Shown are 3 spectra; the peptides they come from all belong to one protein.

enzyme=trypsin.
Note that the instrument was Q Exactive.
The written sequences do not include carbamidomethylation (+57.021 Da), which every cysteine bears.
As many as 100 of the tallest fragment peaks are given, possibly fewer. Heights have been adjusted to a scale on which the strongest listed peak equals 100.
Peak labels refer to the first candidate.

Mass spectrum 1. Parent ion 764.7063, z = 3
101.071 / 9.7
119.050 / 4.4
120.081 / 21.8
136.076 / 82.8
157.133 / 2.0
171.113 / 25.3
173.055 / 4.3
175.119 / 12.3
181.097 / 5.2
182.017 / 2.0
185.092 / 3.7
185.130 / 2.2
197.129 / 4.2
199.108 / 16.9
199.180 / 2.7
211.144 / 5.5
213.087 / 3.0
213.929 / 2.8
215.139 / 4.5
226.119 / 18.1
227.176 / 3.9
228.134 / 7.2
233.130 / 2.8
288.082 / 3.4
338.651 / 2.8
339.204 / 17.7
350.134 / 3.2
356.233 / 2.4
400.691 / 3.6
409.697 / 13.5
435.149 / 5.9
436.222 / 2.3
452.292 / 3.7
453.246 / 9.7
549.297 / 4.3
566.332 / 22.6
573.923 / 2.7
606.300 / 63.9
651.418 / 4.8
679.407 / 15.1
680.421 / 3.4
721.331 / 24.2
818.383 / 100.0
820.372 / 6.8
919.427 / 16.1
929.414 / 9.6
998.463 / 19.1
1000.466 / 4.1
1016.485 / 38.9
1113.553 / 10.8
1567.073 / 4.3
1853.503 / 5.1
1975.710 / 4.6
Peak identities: 818.38 y7+; 136.08 Imm-Y; 606.30 y5+; 1016.49 y9+; 171.11 int. PT-CO; 721.33 y6+; 566.33 b5+; 120.08 Imm-F; 998.46 y9-H2O+; 226.12 int. PQ; 339.20 b3+; 199.11 int. PT; 919.43 y8+; 679.41 b6+; 409.70 y7++; 175.12 y1+; 1113.55 b10+; 101.07 Imm-Q; 453.25 int. PQLN; 228.13 int. LN; 435.15 int. FGDD; 211.14 b2+; 181.10 int. PT-H2O; 651.42 a6+; 549.30 b5-NH3+; 173.06 int. GD; 452.29 b4+; 185.09 int. PD-CO; 400.69 y7-H2O++; 288.08 int. GDD; 213.09 int. PD
Shortlist:
* LPQLNIFGDDYPTPDGTCIR (very strong)

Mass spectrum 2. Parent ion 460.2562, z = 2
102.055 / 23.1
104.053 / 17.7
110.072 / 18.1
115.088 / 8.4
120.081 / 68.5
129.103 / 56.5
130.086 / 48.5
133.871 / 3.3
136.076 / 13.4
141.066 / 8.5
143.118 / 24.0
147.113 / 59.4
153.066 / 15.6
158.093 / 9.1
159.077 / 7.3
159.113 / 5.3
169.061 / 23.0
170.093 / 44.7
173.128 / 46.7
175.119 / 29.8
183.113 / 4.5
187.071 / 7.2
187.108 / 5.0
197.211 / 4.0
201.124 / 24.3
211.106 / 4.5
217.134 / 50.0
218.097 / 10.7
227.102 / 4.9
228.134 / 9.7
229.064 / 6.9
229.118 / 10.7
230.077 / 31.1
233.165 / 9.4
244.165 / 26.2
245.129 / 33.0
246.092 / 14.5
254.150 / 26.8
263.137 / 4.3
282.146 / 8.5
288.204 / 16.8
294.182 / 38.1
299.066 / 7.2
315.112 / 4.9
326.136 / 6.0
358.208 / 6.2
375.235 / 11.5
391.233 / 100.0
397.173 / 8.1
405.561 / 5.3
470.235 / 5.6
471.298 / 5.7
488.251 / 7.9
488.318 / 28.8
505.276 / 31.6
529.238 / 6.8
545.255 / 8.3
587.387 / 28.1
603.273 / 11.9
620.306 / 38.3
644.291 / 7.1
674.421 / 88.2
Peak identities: 674.42 y6+; 175.12 y1+; 488.32 y4+; 587.39 y5+; 104.05 Imm-M; 288.20 y2+; 246.09 b2+; 375.24 y3+; 218.10 a2+; 158.09 y1-NH3+; 229.06 b2-NH3+; 358.21 y3-NH3+; 471.30 y4-NH3+; 315.11 b3-H2O+
Shortlist:
* NMSVISLR (strong)

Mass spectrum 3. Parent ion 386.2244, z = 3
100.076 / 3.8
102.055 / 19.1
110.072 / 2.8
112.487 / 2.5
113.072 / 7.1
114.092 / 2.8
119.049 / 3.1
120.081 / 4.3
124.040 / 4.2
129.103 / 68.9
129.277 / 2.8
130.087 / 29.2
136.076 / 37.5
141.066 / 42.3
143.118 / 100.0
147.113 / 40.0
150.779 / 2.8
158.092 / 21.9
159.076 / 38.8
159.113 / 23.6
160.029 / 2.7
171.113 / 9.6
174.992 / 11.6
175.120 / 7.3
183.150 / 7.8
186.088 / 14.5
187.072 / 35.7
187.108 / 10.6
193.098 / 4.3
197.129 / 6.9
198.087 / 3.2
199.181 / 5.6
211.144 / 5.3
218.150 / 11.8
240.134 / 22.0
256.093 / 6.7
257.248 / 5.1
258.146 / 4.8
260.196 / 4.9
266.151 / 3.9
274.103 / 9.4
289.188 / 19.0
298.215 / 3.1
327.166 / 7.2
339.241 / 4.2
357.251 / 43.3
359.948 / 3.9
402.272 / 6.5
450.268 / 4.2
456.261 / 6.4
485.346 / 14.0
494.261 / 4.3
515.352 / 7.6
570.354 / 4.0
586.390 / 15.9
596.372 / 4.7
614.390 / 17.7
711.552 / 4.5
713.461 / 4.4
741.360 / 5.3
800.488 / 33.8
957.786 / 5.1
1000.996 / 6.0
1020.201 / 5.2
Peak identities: 143.12 a2+; 129.10 y1-H2O+; 357.25 y3+; 147.11 y1+; 800.49 y7+; 130.09 y1-NH3+; 102.06 Imm-E; 614.39 y5+; 485.35 y4+; 171.11 b2+; 274.10 int. GES; 256.09 int. GES-H2O; 456.26 y8-H2O++; 260.20 y2+; 596.37 y5-H2O+; 713.46 y6+; 339.24 y3-H2O+
Shortlist:
* AVGESVEKPLK (very strong)

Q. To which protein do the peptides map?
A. UDP-glucose 4-epimerase (galE, S5ZXG7, Treponema pedis).

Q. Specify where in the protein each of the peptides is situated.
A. AVGESVEKPLK (87-97), NMSVISLR (170-177), LPQLNIFGDDYPTPDGTCIR (213-232).

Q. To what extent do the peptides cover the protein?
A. Coverage: 39 of 340 residues, 11%.